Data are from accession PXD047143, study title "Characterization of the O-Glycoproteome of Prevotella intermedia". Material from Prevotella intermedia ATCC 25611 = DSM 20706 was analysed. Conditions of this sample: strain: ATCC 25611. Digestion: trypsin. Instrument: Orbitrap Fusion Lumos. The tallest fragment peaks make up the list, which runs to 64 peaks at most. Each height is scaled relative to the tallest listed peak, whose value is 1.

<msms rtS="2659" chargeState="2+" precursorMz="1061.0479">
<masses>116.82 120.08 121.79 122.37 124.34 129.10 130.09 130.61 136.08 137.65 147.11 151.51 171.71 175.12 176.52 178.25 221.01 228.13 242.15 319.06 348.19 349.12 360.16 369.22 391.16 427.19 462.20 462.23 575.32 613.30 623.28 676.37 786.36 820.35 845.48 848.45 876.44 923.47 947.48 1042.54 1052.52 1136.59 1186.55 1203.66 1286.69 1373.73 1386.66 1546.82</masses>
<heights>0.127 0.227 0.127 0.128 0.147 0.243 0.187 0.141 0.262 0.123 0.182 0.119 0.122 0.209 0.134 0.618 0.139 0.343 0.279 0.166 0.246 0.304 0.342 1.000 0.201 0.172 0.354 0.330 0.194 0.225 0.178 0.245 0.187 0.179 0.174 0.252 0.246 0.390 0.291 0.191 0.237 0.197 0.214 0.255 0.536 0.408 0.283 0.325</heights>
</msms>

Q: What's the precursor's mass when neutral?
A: 2120.081 Da, where the mass equals 2 times (m/z − 1.00728).

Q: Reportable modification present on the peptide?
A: Yes, list dioxidation on M3.

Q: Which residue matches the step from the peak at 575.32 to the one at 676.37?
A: The gap amounts to 101.05; the matching residue is threonine (T) at residue mass 101.05.

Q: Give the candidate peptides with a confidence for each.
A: LNM(diox)ALDEVNKLTATLNSNK
P(correct): 90%
Alternative assignments: none close

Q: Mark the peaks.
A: {"129.10": "y_1-H2O", "130.09": "y_1-NH3", "147.11": "y_1", "228.13": "b_2", "348.19": "y_3", "349.12": "int(NM(diox)A)", "391.16": "b_3", "462.20": "b_4", "462.23": "y_4", "575.32": "y_5", "676.37": "y_6", "848.45": "y_8", "947.48": "y_17++", "1052.52": "p-NH3++", "1203.66": "y_11", "1546.82": "y_14"}